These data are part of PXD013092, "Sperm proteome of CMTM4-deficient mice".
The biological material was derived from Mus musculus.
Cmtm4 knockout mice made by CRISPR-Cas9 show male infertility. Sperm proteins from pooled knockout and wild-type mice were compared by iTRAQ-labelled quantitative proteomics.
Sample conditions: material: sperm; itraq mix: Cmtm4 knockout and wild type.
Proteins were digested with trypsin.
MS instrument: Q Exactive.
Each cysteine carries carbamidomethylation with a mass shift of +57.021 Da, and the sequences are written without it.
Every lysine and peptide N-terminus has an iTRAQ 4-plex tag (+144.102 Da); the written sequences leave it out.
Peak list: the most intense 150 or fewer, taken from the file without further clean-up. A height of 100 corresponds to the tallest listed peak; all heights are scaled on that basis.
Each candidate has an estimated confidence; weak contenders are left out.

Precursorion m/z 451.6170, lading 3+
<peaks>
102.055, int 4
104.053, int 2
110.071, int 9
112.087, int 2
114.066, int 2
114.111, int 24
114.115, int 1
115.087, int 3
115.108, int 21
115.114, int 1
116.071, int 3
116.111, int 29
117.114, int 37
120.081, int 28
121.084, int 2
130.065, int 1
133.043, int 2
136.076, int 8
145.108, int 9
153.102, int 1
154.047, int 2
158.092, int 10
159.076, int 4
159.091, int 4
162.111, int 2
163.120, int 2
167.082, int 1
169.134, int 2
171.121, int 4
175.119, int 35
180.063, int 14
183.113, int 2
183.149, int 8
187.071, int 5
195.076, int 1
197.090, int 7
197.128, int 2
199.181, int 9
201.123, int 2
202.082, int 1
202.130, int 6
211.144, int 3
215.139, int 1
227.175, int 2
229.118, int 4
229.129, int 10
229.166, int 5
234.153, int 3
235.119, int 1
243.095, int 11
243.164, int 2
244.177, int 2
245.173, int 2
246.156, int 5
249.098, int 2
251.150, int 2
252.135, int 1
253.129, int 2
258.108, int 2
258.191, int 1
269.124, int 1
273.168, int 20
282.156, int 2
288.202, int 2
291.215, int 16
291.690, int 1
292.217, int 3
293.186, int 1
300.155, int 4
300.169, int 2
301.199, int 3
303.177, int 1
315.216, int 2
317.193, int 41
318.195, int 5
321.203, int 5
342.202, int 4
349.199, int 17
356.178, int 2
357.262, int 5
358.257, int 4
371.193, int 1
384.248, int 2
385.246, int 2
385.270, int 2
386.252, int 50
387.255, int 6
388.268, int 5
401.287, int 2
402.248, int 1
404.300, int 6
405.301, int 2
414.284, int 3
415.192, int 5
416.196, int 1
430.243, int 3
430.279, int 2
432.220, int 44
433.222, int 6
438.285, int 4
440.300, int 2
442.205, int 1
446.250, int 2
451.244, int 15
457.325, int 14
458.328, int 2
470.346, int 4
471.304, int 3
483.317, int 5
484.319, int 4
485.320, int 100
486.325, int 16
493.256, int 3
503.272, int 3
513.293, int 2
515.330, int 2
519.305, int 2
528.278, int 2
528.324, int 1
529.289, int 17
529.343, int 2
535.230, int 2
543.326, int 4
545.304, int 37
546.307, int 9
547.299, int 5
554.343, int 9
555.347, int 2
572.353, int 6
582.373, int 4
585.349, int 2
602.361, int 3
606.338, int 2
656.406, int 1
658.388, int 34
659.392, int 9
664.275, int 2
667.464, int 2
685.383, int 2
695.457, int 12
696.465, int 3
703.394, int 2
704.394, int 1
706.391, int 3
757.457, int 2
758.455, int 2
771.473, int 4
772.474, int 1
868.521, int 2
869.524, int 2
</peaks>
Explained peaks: 485.320 is b3, 386.252 is b2, 432.220 is y4, 317.193 is y3, 545.304 is y5, 117.114 is reporter ion, 175.119 is y1, 658.388 is y6, 116.111 is reporter ion, 114.111 is reporter ion, 115.108 is reporter ion, 273.168 is b1, 486.325 is b3 13C, 457.325 is a3, 695.457 is b5, 158.092 is y1-NH3, 229.129 is y2-NH3, 546.307 is y5 13C, 145.108 is whole tag, 199.181 is int IL-CO, 659.392 is y6 13C, 183.149 is int PI-CO, 433.222 is y4 13C, 387.255 is b2 13C, 187.071 is int DA, 415.192 is y4-NH3, 246.156 is y2, 318.195 is y3 13C, 229.118 is int ID, 358.257 is a2, 582.373 is b4, 771.473 is y7, 300.155 is int IDA, 159.076 is int DA-CO, 342.202 is int LID, 211.144 is int PI, 696.465 is b5 13C, 868.521 is y8, 667.464 is a5, 169.134 is int VP-CO, 258.108 is int DAA, 245.173 is a1, 201.123 is int ID-CO, 458.328 is a3 13C, 197.128 is int VP, 528.278 is y5-NH3, 227.175 is int IL, 112.087 is imm R-NH3, 300.169 is y3-NH3, 869.524 is y8 13C, 115.114 is reporter ion, 114.115 is reporter ion, 371.193 is int IDAA, 416.196 is y4-NH3 13C, 772.474 is y7 13C
Assignment: QLVPILIDAAR
ID confidence: 99%
PTMs: only the fixed ones | Precursor mass error: -1.3 ppm | Explained intensity: 66% | Bonds covered: 10 of 10 | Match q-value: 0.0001 | Source protein: Sterol-4-alpha-carboxylate 3-dehydrogenase, decarboxylating (Nsdhl, Q9R1J0) | Location: 199-209 | Specificity: one end was not made by the enzyme | Order not fixed by the main ion series: none